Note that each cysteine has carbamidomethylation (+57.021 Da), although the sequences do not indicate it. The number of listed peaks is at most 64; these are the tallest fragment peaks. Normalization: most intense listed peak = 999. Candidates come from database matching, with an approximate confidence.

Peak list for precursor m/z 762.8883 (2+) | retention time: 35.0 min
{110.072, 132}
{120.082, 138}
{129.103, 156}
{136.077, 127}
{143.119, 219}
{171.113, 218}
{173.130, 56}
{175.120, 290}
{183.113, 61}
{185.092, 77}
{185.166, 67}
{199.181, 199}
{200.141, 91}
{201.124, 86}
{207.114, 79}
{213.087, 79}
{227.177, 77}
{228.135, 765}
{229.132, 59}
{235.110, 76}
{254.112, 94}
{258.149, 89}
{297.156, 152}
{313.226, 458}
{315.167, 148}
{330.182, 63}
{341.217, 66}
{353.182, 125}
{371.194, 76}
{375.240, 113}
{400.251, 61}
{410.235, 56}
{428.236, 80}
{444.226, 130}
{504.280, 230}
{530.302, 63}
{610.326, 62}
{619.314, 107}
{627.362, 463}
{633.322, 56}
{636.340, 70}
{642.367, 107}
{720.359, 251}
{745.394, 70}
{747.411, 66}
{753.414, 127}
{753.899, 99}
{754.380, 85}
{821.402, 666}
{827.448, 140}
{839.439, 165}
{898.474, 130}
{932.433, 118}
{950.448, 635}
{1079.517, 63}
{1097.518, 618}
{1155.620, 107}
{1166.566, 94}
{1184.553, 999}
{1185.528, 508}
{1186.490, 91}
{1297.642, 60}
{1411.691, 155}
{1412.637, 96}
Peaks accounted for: 175.12 y1 | 375.24 y3 | 504.28 y4 | 619.31 y5 | 720.36 y6 | 821.40 y7 | 950.45 y8 | 1097.52 y9 | 1184.55 y10 | 1297.64 y11 | 1411.69 y13 | 171.11 b2 | 228.14 b3 | 341.22 b4 | 932.43 y8-H2O | 1079.52 y9-H2O | 410.24 b5-H2O | 143.12 a2 | 200.14 a3 | 313.23 a4 | 754.38 p-NH3²⁺ | 173.13 internal LS-CO | 183.11 internal LS-H2O | 201.12 internal LS | 207.11 internal SF-CO | 235.11 internal SF | 258.15 internal GLS | 315.17 internal GGLS | 120.08 F immonium
ID: IGGLSFETTDESLR (secure, 99%)
Modifications: none; Formula: C65H105N17O25; Calculated mass: 1523.7468 Da; Intensity explained: 62%; Measured neutral mass: 1523.762 Da; Termini: one end was not made by the enzyme

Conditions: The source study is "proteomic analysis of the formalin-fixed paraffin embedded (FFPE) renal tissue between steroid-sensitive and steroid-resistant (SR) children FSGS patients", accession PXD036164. Sample: Homo sapiens. Sample details: material: kidney biopsy, formalin-fixed paraffin-embedded; clinical group: focal segmental glomerulosclerosis (children). Peptides were generated by digestion with trypsin. Fragmentation was carried out by HCD, with Q Exactive HF as the instrument.